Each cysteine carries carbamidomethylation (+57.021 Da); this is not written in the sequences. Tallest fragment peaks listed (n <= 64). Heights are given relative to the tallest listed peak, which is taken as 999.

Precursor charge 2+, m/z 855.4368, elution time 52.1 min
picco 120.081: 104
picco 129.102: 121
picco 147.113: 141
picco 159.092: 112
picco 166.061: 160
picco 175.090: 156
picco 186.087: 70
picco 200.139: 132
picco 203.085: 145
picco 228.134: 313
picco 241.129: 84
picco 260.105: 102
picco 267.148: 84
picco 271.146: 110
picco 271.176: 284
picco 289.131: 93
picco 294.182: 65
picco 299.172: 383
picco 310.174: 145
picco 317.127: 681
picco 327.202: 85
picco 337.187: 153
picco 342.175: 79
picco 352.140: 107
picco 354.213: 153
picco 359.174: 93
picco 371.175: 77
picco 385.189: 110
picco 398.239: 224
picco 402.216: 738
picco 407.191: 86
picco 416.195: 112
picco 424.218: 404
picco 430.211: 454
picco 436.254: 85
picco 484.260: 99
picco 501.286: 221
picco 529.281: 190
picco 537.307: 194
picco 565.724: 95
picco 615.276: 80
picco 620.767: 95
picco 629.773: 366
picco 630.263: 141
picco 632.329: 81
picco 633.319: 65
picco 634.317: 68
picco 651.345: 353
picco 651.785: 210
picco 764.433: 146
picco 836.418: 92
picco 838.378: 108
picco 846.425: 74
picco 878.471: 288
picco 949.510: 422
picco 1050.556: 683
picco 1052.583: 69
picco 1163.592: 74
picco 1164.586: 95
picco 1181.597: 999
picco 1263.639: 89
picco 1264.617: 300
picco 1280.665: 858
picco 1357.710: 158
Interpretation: MAGGIVMTANLNINYK
Estimated probability: 0.99
Lower-ranked matches: n/a
Mods: none
Molecular formula: C74H124N20O22S2
Share of listed intensity explained: 70%
Cleavages seen: 14 of 15
Source protein: Acyl-coenzyme A thioesterase THEM4 (THEM4, Q5T1C6)
Position in protein: 170-185
Protein's organism: Homo sapiens
Measured neutral mass: 1708.859 Da
Peaks accounted for:
m/z 147.113: y1 +K
m/z 310.174: y2 +Y
m/z 424.218: y3 +N
m/z 537.307: y4 +I
m/z 651.345: y5 +N
m/z 764.433: y6 +L
m/z 878.471: y7 +N
m/z 949.510: y8 +A
m/z 1050.556: y9 +T
m/z 1181.597: y10 +M
m/z 1280.665: y11 +V
m/z 203.085: b2 +MA
m/z 260.105: b3 +G
m/z 317.127: b4 +G
m/z 430.211: b5 +I
m/z 529.281: b6 +V
m/z 129.102: y1-18
m/z 407.191: y3-17
m/z 634.317: y5-17
m/z 1163.592: y10-18
m/z 1263.639: y11-17
m/z 632.329: y11-17^2
m/z 175.090: a2
m/z 289.131: a4
m/z 402.216: a5
m/z 501.286: a6
m/z 846.425: p-18^2
m/z 186.087: AN internal
m/z 200.139: NL-28 internal
m/z 228.134: NL internal
m/z 299.172: ANL internal
m/z 327.202: GGIV internal
m/z 342.175: NLN internal
m/z 1164.586: y10-18 iso1

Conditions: Sampled organism(s): Homo sapiens. Fragmentation | HCD.